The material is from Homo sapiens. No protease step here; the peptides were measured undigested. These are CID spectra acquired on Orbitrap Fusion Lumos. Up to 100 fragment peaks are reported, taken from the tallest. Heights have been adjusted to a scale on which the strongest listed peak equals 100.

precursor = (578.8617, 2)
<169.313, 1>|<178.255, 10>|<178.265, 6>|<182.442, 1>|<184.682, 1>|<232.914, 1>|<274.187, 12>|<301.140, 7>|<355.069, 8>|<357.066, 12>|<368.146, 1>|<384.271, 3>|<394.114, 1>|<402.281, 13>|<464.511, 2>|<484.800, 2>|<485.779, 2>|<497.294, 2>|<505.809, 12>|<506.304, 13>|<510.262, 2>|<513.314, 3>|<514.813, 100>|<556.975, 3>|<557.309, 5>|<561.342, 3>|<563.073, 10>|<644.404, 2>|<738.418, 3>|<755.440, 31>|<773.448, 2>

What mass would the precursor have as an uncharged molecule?
1155.709 Da, the result of (m/z minus 1.00728) times 2.

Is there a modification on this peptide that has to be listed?
Modifications to report: none.

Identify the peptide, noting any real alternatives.
RVKELEVRK
Probability correct: 98%

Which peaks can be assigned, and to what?
y3 = 402.281; y5 = 644.404; y6 = 773.448; b3 = 384.271; b4 = 513.314; b6 = 755.440; b8²⁺ = 505.809; b6-NH3 = 738.418; b8-NH3²⁺ = 497.294

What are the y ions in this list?
y3, y5 and y6.

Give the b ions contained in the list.
b3, b4, b6 and b8.